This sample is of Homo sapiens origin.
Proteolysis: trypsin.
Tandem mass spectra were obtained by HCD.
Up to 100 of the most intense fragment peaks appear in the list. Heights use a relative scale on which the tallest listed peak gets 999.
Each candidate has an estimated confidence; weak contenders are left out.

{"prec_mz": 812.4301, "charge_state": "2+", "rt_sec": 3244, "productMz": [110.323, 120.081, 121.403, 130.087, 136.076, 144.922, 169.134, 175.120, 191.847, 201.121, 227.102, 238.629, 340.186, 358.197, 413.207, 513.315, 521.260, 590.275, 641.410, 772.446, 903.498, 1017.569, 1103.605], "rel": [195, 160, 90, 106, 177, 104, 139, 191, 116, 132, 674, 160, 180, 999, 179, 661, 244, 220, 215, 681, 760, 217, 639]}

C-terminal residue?
Arginine (R)

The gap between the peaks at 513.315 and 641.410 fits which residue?
gap=128.095; residue=lysine (K); residue mass=128.095

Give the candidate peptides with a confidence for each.
#1 [+42.0106]-TTLYSLMMKPIQR (prob. 99%)

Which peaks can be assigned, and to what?
y1 = 175.120; y4 = 513.315; y5 = 641.410; y6 = 772.446; y7 = 903.498; y9 = 1103.605; b3 = 358.197; b4 = 521.260; b2-18 = 227.102; b3-18 = 340.186; b5-18 = 590.275; int. SL = 201.121; immonium Y = 136.076

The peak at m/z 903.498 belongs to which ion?
The signal at m/z 903.498 corresponds to y7, namely the last 7 residues (MMKPIQR), charge 1+.